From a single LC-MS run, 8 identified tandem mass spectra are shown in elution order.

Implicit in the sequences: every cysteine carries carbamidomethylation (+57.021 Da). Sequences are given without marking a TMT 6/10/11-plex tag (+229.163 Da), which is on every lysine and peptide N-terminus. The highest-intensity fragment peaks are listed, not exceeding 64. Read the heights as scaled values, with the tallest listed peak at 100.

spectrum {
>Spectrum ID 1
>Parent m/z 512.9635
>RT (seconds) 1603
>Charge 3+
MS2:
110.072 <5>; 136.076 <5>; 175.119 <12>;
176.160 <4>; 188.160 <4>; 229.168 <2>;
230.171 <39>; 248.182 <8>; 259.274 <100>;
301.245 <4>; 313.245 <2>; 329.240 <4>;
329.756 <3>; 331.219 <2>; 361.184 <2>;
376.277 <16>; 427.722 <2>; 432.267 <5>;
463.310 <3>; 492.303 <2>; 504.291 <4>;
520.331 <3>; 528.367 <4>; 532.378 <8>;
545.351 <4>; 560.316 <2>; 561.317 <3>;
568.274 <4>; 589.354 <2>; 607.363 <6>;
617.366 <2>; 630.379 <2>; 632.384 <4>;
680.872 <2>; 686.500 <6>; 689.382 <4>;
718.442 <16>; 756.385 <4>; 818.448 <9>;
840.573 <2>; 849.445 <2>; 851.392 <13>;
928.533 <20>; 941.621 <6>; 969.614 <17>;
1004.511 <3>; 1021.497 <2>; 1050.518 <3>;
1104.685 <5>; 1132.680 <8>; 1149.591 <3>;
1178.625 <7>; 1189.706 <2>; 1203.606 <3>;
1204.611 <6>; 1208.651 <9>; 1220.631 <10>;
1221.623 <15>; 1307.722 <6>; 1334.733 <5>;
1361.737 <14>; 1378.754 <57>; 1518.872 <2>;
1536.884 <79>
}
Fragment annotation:
* 175.119 = y1
* 568.274 = y4
* 851.392 = y7
* 1208.651 = y8
* 329.240 = b1
* 686.500 = b2
* 840.573 = b4
* 969.614 = b5
* 1132.680 = b6
* 617.366 = b7²⁺
* 301.245 = a1
* 941.621 = a5
* 1104.685 = a6
* 1536.884 = prec
* 136.076 = imm(Y)
* 230.171 = intact tag
First choice: VKPGEYTER
Certainty: 0.90
Looks chimeric with: TTLSADADRK [z=3] - y1 376.277, b2 432.267, y2 532.378, b3 545.351, b4 632.384, y4 718.442, b6 818.448, b8 1004.511

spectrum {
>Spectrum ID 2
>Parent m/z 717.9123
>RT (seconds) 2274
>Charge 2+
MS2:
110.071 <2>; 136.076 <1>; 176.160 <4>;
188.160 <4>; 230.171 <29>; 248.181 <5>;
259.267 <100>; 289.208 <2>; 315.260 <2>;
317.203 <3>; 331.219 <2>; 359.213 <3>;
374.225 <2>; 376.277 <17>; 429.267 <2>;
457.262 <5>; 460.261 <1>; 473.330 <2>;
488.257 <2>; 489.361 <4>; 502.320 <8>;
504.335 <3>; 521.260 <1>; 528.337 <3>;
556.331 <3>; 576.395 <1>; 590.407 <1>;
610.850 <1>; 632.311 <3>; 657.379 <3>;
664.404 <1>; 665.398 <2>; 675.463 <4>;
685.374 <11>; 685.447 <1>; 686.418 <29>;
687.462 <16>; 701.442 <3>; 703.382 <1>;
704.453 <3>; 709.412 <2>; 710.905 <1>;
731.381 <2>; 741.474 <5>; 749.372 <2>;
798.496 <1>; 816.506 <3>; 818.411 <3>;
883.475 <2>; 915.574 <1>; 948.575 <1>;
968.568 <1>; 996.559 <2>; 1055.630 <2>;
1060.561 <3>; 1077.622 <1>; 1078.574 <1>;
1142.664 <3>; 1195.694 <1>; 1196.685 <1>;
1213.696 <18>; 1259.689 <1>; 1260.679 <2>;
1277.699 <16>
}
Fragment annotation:
* 376.277 = y1
* 504.335 = y2
* 704.453 = y4
* 359.213 = b1
* 488.257 = b2
* 632.311 = b4
* 731.381 = b5
* 818.411 = b6
* 331.219 = a1
* 460.261 = a2
* 703.382 = a5
* 230.171 = intact tag
First choice: EEGSVSLQK
Certainty: 0.90

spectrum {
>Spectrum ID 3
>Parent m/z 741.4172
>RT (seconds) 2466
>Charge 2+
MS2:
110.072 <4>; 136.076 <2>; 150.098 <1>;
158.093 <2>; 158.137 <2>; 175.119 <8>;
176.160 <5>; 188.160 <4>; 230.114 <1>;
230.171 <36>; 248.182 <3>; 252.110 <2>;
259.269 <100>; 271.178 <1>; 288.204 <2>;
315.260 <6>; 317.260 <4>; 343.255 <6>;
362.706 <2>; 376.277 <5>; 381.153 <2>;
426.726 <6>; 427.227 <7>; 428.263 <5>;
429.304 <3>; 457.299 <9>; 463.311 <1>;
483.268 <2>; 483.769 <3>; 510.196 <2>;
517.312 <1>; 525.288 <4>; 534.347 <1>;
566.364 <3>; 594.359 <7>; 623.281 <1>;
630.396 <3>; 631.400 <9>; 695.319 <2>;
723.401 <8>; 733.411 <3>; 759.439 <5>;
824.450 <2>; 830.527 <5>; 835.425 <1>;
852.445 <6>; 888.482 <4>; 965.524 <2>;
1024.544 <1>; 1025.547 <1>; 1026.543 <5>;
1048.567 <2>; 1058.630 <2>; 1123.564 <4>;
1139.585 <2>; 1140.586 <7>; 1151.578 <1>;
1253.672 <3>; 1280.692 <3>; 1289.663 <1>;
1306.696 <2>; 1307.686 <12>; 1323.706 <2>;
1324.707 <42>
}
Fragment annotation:
* 175.119 = y1
* 288.204 = y2
* 517.312 = y4
* 630.396 = y5
* 759.439 = y6
* 888.482 = y7
* 1025.547 = y8
* 1139.585 = y9
* 343.255 = b1
* 457.299 = b2
* 594.359 = b3
* 723.401 = b4
* 852.445 = b5
* 426.726 = b5²⁺
* 965.524 = b6
* 483.268 = b6²⁺
* 158.093 = y1-NH3
* 271.178 = y2-NH3
* 835.425 = b5-NH3
* 1048.567 = b7-H2O
* 315.260 = a1
* 429.304 = a2
* 566.364 = a3
* 824.450 = a5
* 381.153 = internal NHE
* 510.196 = internal NHEE
* 110.072 = imm(H)
* 230.171 = intact tag
First choice: LNHEELTQLR
Certainty: 0.99

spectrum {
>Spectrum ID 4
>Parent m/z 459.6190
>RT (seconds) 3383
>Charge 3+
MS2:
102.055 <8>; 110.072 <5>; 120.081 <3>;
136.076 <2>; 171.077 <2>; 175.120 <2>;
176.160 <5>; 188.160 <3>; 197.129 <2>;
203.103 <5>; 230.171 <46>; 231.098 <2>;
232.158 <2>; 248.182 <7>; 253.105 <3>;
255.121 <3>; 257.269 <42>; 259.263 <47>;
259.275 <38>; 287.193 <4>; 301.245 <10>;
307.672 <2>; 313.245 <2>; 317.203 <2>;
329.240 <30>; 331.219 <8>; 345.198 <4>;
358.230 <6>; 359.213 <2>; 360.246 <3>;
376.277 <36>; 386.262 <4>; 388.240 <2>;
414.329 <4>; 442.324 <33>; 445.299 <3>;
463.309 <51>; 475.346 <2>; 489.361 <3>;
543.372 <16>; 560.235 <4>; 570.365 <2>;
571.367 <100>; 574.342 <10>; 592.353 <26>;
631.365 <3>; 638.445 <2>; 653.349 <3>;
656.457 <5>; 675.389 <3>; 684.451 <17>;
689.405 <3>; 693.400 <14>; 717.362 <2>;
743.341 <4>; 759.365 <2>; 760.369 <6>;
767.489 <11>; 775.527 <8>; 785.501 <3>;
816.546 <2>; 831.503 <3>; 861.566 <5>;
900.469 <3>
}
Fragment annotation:
* 376.277 = y1
* 463.309 = y2
* 232.158 = y2²⁺
* 592.353 = y3
* 693.400 = y4
* 329.240 = b1
* 442.324 = b2
* 571.367 = b3
* 684.451 = b4
* 785.501 = b5
* 445.299 = y2-H2O
* 574.342 = y3-H2O
* 675.389 = y4-H2O
* 767.489 = b5-H2O
* 301.245 = a1
* 414.329 = a2
* 543.372 = a3
* 656.457 = a4
* 203.103 = internal TE-CO
* 231.098 = internal TE
* 102.055 = imm(E)
* 230.171 = intact tag
First choice: VIEITESK
Certainty: 0.99

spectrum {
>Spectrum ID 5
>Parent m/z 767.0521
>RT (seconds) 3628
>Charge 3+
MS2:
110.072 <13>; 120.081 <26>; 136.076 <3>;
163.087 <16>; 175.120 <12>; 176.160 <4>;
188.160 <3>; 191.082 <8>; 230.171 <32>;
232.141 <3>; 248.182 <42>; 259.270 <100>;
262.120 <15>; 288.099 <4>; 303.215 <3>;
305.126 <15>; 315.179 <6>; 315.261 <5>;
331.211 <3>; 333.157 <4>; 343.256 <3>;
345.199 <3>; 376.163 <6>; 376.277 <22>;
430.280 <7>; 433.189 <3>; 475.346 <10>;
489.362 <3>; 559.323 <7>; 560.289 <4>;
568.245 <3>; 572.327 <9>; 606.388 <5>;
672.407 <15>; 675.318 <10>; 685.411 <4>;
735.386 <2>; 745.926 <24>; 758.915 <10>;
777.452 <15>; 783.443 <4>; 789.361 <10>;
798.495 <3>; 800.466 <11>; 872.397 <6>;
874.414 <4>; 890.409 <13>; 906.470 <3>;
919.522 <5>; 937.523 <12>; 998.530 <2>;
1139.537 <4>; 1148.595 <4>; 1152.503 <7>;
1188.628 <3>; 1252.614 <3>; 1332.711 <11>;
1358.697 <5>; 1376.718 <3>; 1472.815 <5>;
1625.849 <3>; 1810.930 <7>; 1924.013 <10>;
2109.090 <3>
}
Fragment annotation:
* 376.277 = y1
* 475.346 = y2
* 606.388 = y3
* 777.452 = y5
* 560.289 = b3
* 872.397 = b6-NH3
* 120.081 = imm(F)
* 230.171 = intact tag
First choice: NSENNTFDASNVGNMVK
Certainty: 0.90

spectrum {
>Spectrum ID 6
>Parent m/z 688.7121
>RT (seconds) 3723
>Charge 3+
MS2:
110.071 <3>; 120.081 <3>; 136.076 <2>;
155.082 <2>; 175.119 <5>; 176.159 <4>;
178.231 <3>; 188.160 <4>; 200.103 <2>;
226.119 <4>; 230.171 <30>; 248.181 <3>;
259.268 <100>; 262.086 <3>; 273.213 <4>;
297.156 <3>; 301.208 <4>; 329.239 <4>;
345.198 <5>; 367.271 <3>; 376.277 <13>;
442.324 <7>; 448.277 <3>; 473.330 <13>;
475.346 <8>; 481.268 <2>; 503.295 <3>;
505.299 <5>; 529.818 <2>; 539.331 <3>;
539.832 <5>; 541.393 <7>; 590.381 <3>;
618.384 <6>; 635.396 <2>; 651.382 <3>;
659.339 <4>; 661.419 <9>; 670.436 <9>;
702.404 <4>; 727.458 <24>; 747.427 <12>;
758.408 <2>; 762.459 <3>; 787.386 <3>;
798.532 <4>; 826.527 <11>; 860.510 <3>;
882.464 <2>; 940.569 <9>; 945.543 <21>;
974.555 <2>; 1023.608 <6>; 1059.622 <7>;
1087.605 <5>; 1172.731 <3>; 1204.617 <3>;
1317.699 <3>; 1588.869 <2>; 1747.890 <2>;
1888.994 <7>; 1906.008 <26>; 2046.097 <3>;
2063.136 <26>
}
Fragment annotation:
* 175.119 = y1
* 661.419 = y3
* 481.268 = y6²⁺
* 1204.617 = y8
* 1317.699 = y9
* 882.464 = y13²⁺
* 301.208 = b1
* 448.277 = b2
* 505.299 = b3
* 618.384 = b4
* 747.427 = b5
* 860.510 = b6
* 974.555 = b7
* 273.213 = a1
* 120.081 = imm(F)
* 230.171 = intact tag
First choice: AFGLELNENADKER
Certainty: 0.90

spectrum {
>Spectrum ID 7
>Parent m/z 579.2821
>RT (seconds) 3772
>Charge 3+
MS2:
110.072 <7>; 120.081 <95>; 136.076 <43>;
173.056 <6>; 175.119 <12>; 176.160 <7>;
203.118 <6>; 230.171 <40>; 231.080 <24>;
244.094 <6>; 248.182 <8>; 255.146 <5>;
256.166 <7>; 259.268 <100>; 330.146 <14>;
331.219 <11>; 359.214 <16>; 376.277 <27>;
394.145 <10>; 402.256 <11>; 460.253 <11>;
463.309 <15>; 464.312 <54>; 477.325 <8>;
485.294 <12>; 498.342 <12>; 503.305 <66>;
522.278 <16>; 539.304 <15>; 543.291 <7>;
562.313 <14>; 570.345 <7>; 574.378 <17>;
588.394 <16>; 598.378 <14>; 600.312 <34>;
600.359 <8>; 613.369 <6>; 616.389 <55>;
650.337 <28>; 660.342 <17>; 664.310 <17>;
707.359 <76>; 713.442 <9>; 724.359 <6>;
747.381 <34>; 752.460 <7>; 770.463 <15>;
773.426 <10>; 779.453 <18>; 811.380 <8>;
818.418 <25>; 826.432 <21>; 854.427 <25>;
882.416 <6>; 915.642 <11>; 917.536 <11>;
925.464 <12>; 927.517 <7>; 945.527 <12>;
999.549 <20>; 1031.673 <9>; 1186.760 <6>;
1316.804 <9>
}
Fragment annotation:
* 175.119 = y1
* 460.253 = y4
* 664.310 = y6
* 811.380 = y7
* 882.416 = y8
* 359.214 = b1
* 522.278 = b2
* 650.337 = b3
* 707.359 = b4
* 854.427 = b5
* 925.464 = b6
* 543.291 = y5-CH4SO
* 600.312 = y6-CH4SO
* 747.381 = y7-CH4SO
* 818.418 = y8-CH4SO
* 331.219 = a1
* 826.432 = a5
* 120.081 = imm(F)
* 136.076 = imm(Y)
* 230.171 = intact tag
First choice: EYQGFAFGM(+15.99)GVER
Certainty: 0.99

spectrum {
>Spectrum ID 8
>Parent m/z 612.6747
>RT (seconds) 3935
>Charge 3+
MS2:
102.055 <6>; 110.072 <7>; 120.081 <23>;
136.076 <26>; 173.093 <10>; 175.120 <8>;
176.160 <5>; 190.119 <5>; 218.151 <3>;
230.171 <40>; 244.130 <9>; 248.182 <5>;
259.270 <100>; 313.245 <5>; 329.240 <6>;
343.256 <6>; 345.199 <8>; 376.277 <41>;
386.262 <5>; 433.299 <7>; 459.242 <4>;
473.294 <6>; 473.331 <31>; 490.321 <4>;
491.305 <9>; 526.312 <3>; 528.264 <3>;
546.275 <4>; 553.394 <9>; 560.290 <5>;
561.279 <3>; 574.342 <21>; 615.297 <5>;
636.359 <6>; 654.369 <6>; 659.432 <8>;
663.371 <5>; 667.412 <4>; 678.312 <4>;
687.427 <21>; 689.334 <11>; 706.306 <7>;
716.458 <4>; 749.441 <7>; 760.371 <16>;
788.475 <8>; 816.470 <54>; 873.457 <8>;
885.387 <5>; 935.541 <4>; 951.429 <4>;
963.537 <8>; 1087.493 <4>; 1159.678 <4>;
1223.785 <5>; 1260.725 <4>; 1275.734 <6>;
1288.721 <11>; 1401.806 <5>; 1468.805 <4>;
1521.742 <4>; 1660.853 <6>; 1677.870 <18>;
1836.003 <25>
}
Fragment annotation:
* 175.120 = y1
* 1275.734 = y8
* 561.279 = b3
* 1159.678 = b6
* 1288.721 = b7
* 1401.806 = b8
* 1260.725 = a7
* 1836.003 = prec
* 102.055 = imm(E)
* 230.171 = intact tag
First choice: TDDKIQELMER
Certainty: 0.90

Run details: organism=Bacillus subtilis PY79. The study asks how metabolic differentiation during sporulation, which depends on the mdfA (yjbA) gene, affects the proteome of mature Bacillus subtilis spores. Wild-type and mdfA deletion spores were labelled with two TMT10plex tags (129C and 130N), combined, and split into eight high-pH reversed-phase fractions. Enzymatic digestion was performed using trypsin. The instrument was Orbitrap Fusion.